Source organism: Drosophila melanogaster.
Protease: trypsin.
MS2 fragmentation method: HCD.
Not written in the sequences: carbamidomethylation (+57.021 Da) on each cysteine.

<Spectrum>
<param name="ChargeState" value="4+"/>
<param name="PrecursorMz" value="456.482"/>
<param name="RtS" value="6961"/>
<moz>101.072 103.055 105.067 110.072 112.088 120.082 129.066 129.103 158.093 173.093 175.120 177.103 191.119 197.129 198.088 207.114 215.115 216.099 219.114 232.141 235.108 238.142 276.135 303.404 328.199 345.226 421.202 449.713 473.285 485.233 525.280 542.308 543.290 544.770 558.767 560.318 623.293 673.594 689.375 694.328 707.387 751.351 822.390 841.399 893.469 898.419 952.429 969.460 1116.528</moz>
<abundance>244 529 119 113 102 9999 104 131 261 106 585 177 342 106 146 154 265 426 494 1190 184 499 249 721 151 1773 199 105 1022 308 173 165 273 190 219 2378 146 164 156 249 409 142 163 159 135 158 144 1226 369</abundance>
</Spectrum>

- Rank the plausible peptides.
    KHNNEAFAGFFSQIGR	almost certain, 98%

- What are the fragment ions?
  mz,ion
120.082,imm F
560.318,y5
345.226,y3
969.460,b9
232.141,y2
473.285,y4
175.120,y1
219.114,int AF
216.099,int SQ
707.387,y6
1116.528,b10
191.119,int AF-CO
485.233,b9(2+)
543.290,y5-NH3
215.115,y2-NH3
158.093,y1-NH3
276.135,int FAG
694.328,b6
101.072,imm Q
558.767,b10(2+)
421.202,b7(2+)
235.108,int FS
542.308,y5-H2O
841.399,b7
689.375,y6-H2O
207.114,int FS-CO
328.199,y3-NH3
198.088,int SQ-H2O
623.293,b5
952.429,b9-NH3
893.469,y8-H2O
110.072,imm H
129.066,int AG
112.088,imm R-NH3